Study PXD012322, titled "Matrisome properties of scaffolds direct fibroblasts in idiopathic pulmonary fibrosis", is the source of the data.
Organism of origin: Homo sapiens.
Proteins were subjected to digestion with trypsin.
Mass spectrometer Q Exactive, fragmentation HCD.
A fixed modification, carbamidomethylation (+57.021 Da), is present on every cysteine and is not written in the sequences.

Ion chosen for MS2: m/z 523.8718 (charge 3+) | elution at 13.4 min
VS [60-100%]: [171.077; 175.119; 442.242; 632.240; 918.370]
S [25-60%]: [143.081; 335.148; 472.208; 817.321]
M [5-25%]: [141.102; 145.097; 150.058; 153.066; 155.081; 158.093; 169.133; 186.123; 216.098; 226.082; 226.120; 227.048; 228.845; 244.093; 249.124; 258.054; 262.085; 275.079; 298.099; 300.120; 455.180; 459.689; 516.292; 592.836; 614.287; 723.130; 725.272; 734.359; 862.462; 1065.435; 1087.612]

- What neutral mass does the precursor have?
  1568.594 Da = 3 × (m/z − 1.00728).

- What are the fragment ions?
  {"y1": 175.119, "y4": 632.240, "y7": 918.370, "y6": 817.321, "y2": 335.148, "y3": 472.208, "b2": 262.085, "y8": 1065.435, "internal-NE-H2O": 226.082, "internal-NE-CO": 216.098, "internal-NE": 244.093, "y1-NH3": 158.093, "y7 2+": 459.689, "internal-CH": 298.099, "internal-FT": 249.124, "y3-NH3": 455.180, "internal-CN": 275.079}

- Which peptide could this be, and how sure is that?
    TCNEFTGQCHCR [99%]

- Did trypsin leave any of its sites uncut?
  No.

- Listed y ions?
  y1, y2, y3, y4, y6, y7 and y8.

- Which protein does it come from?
  Laminin subunit beta-2 (LAMB2, P55268), residues 1106 to 1117.

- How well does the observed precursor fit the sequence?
  Referenced to the computed m/z of 523.8712, the error is +1.1 ppm.